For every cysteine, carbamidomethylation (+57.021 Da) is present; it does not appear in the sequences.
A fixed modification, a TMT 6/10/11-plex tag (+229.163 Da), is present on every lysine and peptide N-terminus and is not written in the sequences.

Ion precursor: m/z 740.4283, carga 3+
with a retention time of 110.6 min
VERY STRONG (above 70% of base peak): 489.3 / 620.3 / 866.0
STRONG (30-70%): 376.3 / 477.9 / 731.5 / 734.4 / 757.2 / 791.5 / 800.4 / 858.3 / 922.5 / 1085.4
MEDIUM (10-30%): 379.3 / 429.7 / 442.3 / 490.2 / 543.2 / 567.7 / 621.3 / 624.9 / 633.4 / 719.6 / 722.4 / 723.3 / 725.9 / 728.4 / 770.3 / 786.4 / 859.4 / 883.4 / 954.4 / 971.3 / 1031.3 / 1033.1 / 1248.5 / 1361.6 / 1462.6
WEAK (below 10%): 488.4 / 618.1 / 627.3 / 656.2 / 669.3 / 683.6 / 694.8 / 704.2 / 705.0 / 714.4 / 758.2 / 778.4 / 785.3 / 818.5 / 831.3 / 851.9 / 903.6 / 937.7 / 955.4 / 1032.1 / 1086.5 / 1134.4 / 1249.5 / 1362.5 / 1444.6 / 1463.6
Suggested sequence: ALLENIAMYLTHMLK, probability 0.99
Modifications: only the fixed ones; Molecular formula: C96[13C]8H173N21[15N]2O25S2; Theoretical neutral mass: 2218.2623 Da; Error: +0.3 ppm; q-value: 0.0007; From protein: Cysteine--tRNA ligase, cytoplasmic (Cars1, Q9ER72); Species: Mus musculus; Measured neutral mass: 2218.263 Da; Order not shown by the fragments: A1-L2, L3-E4
Labelled peaks:
* 376.3 = y1
* 489.3 = y2
* 620.3 = y3
* 757.2 = y4
* 379.3 = y4++
* 858.3 = y5
* 429.7 = y5++
* 971.3 = y6
* 1134.4 = y7
* 567.7 = y7++
* 633.4 = y8++
* 669.3 = y9++
* 725.9 = y10++
* 903.6 = y13++
* 656.2 = b4
* 770.3 = b5
* 883.4 = b6
* 442.3 = b6++
* 954.4 = b7
* 477.9 = b7++
* 1085.4 = b8
* 543.2 = b8++
* 1248.5 = b9
* 624.9 = b9++
* 1361.6 = b10
* 1462.6 = b11
* 731.5 = b11++
* 800.4 = b12++
* 866.0 = b13++
* 922.5 = b14++
* 1444.6 = b11-H2O
* 791.5 = b12-H2O++
* 734.4 = precursor-H2O+++
* 490.2 = y2 isotope
* 621.3 = y3 isotope
* 758.2 = y4 isotope
* 859.4 = y5 isotope
* 955.4 = b7 isotope
* 1086.5 = b8 isotope
* 1249.5 = b9 isotope
* 1362.5 = b10 isotope
* 1463.6 = b11 isotope

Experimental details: organism=Mus musculus. Digested with trypsin. The method of fragmentation was CID. MS2 resolution: low (0.5 m/z tolerance).